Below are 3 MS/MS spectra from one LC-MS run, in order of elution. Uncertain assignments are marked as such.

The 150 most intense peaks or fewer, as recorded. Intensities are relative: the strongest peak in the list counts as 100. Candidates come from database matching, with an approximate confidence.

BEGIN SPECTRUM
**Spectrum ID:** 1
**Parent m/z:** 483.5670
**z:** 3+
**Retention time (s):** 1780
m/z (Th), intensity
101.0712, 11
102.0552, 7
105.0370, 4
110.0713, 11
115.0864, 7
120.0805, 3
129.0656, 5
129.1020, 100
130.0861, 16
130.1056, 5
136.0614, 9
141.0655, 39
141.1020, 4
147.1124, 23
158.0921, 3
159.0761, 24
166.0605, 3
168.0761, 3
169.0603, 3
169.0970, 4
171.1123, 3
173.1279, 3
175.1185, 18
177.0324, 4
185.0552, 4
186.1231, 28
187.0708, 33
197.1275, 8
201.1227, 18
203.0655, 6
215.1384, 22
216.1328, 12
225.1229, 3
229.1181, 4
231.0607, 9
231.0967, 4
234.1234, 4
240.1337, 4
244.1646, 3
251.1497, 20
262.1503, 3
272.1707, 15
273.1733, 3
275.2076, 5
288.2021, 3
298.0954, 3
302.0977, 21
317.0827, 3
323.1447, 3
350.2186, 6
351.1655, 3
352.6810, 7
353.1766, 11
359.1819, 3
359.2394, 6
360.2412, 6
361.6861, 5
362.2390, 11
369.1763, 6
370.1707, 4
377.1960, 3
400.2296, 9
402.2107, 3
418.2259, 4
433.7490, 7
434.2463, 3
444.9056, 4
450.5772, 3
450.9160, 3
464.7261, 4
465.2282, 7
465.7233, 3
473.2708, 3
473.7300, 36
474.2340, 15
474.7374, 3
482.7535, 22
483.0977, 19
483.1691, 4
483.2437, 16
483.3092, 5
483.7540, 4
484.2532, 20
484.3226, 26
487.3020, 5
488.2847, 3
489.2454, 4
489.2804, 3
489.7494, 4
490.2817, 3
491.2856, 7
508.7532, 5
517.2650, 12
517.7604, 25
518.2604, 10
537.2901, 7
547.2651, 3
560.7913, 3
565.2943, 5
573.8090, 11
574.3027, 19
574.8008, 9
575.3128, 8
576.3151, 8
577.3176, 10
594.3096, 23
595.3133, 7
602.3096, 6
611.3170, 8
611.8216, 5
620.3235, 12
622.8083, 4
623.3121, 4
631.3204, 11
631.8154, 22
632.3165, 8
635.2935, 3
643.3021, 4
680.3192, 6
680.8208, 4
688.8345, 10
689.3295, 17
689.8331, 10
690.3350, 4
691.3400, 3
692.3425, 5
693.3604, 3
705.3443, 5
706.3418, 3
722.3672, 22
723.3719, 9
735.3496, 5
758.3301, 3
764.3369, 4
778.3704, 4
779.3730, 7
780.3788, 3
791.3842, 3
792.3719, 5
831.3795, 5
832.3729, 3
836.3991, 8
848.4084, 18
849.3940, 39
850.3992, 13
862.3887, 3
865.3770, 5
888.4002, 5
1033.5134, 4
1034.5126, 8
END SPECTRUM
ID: ADDLGKGGN(+0.98)EESKK
Assignment confidence: 0.99
Alternatives: n/a
Monoisotopic mass: 1447.6791 Da; Mass error: +0.1 ppm; Explained intensity: 37%; Stretches of unproven order: none
Peaks accounted for: 147.11 [y1]; 275.21 [y2]; 362.24 [y3]; 491.29 [y4]; 620.32 [y5]; 735.35 [y6]; 792.37 [y7]; 849.39 [y8]; 489.25 [y9++]; 1034.51 [y10]; 517.76 [y10++]; 574.30 [y11++]; 631.82 [y12++]; 689.33 [y13++]; 187.07 [b2]; 302.10 [b3]; 129.10 [y1-H2O]; 130.09 [y1-NH3]; 473.27 [y4-H2O]; 602.31 [y5-H2O]; 831.38 [y8-H2O]; 832.37 [y8-NH3]; 508.75 [y10-H2O++]; 565.29 [y11-H2O++]; 622.81 [y12-H2O++]; 680.32 [y13-H2O++]; 169.06 [b2-H2O]; 159.08 [a2]; 102.06 [imm. E]; 130.11 [y1-H2O 13C]; 489.75 [y9++ 13C]; 518.26 [y10++ 13C]; 574.80 [y11++ 13C]; 623.31 [y12-H2O++ 13C]; 632.32 [y12++ 13C]; 680.82 [y13-H2O++ 13C]; 689.83 [y13++ 13C]; 690.34 [y13++ 13C2]; 850.40 [y8 13C]

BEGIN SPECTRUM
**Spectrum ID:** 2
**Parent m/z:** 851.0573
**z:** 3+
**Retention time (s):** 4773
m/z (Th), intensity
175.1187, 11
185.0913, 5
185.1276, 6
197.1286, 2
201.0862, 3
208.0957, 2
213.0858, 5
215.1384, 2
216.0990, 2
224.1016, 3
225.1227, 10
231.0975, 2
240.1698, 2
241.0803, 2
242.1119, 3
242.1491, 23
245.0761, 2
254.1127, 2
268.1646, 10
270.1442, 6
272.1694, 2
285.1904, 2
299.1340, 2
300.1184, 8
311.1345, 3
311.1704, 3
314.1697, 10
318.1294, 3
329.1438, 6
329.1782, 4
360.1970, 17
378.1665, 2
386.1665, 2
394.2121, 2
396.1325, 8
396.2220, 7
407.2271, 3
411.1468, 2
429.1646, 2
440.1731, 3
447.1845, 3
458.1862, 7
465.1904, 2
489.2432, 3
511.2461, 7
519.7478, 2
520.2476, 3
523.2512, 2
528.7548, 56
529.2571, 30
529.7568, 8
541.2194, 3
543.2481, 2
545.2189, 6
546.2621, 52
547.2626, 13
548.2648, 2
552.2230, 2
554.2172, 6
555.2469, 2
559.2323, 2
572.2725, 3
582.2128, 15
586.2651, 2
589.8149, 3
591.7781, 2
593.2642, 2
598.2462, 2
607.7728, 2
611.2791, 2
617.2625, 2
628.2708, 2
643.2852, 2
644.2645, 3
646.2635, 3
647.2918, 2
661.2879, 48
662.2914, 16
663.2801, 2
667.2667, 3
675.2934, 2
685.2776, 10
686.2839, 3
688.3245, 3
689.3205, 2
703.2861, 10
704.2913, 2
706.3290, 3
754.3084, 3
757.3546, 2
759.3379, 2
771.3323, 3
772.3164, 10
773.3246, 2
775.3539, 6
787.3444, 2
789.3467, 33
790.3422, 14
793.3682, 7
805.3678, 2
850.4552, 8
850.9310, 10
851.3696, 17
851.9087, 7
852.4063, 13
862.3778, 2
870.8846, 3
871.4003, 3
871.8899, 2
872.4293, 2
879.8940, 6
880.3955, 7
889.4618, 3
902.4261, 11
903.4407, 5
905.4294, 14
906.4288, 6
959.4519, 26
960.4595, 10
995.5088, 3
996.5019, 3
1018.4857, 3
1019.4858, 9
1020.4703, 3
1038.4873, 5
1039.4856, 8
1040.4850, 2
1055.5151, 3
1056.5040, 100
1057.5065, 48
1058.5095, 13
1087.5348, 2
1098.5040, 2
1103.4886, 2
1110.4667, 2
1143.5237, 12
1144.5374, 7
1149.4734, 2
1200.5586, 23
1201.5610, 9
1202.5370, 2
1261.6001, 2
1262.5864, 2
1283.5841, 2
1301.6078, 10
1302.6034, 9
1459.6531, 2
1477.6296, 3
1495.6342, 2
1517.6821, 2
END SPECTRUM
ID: LQSTEFSPSGSETGSPGLQN(+0.98)GEGQR
Assignment confidence: 0.99
Alternatives: n/a
Monoisotopic mass: 2550.1470 Da; Mass error: +1.2 ppm; Explained intensity: 70%; Protein's organism: Macaca mulatta; Stretches of unproven order: L1-Q2, T4-F6, P8-G10, S11-E12, G23-Q24
Peaks accounted for: 175.12 [y1]; 360.20 [y3]; 489.24 [y4]; 546.26 [y5]; 661.29 [y6]; 789.35 [y7]; 902.43 [y8]; 959.45 [y9]; 1056.50 [y10]; 528.75 [y10++]; 1143.52 [y11]; 572.27 [y11++]; 1200.56 [y12]; 1301.61 [y13]; 1517.68 [y15]; 759.34 [y15++]; 879.89 [y18++]; 242.15 [b2]; 329.18 [b3]; 706.33 [b6]; 793.37 [b7]; 1495.63 [b15]; 643.29 [y6-H2O]; 644.26 [y6-NH3]; 771.33 [y7-H2O]; 772.32 [y7-NH3]; 386.17 [y7-H2O++]; 1038.49 [y10-H2O]; 1039.49 [y10-NH3]; 519.75 [y10-H2O++]; 520.25 [y10-NH3++]; 591.78 [y12-H2O++]; 1283.58 [y13-H2O]; 870.88 [y18-H2O++]; 225.12 [b2-NH3]; 311.17 [b3-H2O]; 688.32 [b6-H2O]; 775.35 [b7-H2O]; 1103.49 [b11-H2O]; 1477.63 [b15-H2O]; 185.09 [int SP]; 213.09 [int TE-H2O]; 216.10 [int QS]; 224.10 [int PSG-H2O]; 231.10 [int TE]; 242.11 [int PSG]; 268.16 [int PGL]; 299.13 [int GSPG]; 300.12 [int STE-H2O]; 318.13 [int STE]; 329.14 [int SPSG]; 378.17 [int TEF]; 396.22 [int PGLQ]; 458.19 [int PSGSE]; 511.25 [int PGLQN(+0.98)]; 559.23 [int PSGSET]; 529.26 [y10++ 13C]; 529.76 [y10++ 13C2]; 547.26 [y5 13C]; 548.26 [y5 13C2]; 662.29 [y6 13C]; 773.32 [y7-NH3 13C]; 880.40 [y18++ 13C]; 960.46 [y9 13C]; 1040.49 [y10-NH3 13C]; 1057.51 [y10 13C]; 1058.51 [y10 13C2]; 1201.56 [y12 13C]; 1302.60 [y13 13C]

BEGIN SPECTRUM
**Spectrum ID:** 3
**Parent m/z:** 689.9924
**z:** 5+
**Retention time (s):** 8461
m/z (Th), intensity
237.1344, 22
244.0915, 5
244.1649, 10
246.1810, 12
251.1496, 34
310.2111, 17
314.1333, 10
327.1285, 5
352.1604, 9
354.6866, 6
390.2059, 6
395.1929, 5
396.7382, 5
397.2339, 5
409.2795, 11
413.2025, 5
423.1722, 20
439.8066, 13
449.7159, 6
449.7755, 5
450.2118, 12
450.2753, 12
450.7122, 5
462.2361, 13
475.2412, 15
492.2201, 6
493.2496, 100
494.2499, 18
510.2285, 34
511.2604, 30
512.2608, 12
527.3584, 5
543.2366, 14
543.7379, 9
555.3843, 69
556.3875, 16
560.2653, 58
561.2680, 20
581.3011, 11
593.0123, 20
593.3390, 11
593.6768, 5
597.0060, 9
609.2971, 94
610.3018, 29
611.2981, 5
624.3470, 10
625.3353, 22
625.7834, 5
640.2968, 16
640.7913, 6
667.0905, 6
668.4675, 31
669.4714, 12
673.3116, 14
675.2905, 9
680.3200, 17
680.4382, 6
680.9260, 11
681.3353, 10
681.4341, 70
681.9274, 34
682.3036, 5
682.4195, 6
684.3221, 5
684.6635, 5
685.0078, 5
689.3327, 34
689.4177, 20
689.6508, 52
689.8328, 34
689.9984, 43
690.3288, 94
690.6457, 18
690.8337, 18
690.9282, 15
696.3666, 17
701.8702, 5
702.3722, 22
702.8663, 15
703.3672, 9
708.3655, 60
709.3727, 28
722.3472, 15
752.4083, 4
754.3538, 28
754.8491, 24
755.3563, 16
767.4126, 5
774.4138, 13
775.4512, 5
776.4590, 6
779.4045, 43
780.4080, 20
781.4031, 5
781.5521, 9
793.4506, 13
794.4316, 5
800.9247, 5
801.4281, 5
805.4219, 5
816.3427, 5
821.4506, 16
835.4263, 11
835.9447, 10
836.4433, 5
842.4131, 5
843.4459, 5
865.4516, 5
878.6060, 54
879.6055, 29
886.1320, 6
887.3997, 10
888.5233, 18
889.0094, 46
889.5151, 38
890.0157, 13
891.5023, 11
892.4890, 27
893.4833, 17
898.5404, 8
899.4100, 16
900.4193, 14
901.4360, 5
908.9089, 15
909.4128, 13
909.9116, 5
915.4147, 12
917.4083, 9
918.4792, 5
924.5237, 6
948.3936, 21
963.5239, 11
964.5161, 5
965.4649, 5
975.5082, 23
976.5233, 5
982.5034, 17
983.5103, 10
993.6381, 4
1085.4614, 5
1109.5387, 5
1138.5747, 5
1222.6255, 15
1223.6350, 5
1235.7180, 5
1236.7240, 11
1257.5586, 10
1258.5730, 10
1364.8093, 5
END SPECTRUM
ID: VHDSAVVAPVKNQGPVAPESVKN(+0.98)QDPILPVLVK
Assignment confidence: 0.70
Alternatives: VHDSAVVAPVKNQGPVAPESVKNQ(+0.98)DPILPVLVK 0.15
Peaks accounted for under the best match: 246.18 [y2]; 555.38 [y5]; 668.47 [y6]; 781.55 [y7]; 878.61 [y8]; 439.81 [y8++]; 993.64 [y9]; 1236.72 [y11]; 1364.81 [y12]; 889.01 [y16++]; 593.01 [y16+++]; 924.52 [y17++]; 237.13 [b2]; 352.16 [b3]; 510.23 [b5]; 609.30 [b6]; 708.37 [b7]; 354.69 [b7++]; 779.40 [b8]; 390.21 [b8++]; 701.87 [b14++]; 492.22 [b5-H2O]; 581.30 [a6]; 310.21 [int LPV]; 314.13 [int PES]; 409.28 [int PVLV]; 413.20 [int PESV]; 624.35 [int PVKNQG]; 556.39 [y5 13C]; 610.30 [b6 13C]; 669.47 [y6 13C]; 709.37 [b7 13C]; 780.41 [b8 13C]; 879.61 [y8 13C]; 889.52 [y16++ 13C]; 890.02 [y16++ 13C2]

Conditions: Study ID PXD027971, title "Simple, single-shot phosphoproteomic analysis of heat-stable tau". The study covers Macaca mulatta and Rattus norvegicus. The sample: material: dorsolateral prefrontal cortex; time: 28.6 years of age; age group: aged; extract: heat-stable fraction, total lysate (unenriched). The proteins were cleaved with trypsin. Instrument for these spectra: Q Exactive.